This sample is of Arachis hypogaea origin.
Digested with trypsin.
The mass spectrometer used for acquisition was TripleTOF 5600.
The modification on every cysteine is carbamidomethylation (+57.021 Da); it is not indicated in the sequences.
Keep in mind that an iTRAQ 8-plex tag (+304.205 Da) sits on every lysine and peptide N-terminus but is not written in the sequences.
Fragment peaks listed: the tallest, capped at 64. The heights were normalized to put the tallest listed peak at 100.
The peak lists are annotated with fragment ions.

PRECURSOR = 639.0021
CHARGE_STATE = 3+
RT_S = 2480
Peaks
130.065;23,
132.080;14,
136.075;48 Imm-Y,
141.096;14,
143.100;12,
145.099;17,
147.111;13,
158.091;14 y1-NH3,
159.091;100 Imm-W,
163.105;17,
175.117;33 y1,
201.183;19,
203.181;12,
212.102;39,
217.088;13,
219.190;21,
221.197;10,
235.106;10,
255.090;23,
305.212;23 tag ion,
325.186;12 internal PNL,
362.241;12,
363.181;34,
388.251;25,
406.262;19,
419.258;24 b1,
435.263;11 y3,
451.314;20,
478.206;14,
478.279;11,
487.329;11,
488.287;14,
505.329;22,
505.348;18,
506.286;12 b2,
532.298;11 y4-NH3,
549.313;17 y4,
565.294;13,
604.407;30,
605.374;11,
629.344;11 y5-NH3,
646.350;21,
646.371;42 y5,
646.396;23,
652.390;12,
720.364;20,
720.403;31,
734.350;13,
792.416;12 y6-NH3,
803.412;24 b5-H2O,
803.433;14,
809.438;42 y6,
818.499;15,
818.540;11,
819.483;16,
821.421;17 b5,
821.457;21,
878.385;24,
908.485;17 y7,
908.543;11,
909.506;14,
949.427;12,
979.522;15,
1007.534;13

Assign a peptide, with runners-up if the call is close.
NSVDTWVYPNLFR
Assignment confidence: 0.99

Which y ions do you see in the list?
y1, y3, y4, y5, y6 and y7.

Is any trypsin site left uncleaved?
Missed sites: 0.

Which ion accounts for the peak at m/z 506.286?
Peak m/z 506.286 -> b2: the first 2 residues (NS), charge 1+.